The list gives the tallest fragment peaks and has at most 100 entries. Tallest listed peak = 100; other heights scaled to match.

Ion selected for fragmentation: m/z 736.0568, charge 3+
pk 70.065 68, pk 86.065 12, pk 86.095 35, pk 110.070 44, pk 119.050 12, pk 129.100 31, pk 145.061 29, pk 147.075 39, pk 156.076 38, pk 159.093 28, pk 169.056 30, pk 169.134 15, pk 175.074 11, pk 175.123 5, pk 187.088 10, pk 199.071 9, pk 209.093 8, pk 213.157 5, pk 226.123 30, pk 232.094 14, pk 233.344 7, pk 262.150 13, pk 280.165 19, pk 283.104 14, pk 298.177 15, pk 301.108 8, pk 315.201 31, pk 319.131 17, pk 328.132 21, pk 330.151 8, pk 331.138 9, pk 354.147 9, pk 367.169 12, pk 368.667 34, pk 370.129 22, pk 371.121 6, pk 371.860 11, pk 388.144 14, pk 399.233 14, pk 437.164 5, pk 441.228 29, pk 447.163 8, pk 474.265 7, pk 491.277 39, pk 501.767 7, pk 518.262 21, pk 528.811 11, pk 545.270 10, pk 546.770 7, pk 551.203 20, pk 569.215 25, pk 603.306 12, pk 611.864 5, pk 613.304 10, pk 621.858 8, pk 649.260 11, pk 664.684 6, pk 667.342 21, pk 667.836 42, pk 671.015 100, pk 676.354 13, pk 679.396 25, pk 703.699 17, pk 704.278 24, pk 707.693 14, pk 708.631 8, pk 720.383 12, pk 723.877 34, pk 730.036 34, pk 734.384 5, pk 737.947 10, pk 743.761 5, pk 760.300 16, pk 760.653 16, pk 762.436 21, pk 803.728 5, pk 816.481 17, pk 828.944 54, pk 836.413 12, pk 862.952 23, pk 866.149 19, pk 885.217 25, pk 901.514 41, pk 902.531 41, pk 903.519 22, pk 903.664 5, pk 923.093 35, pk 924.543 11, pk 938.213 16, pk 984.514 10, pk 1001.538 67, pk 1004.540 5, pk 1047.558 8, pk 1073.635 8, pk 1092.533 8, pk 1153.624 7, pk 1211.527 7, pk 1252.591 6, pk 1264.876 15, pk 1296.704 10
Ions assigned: y2 +SR (262.150) | y5 +QAG (518.262) | y9 (1001.538) | y11++ +KI (621.858) | y15++ (828.944) | y19+++ (703.699) | b7++ (368.667) | b10 +IDK (1092.533) | b10++ (546.770) | b11++ +I (603.306) | b12++ +Q (667.342) | b13++ +L (723.877) | y9-NH3 (984.514) | a2 (169.134) | precursor-H2O+++ (730.036) | imm. P (70.065) | imm. L/I (86.095) | imm. H (110.070)
Match: PVHTDADIDKIQLEIQAGSR - 70%

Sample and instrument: Protein digestion was performed with trypsin. The spectra were recorded with CID fragmentation.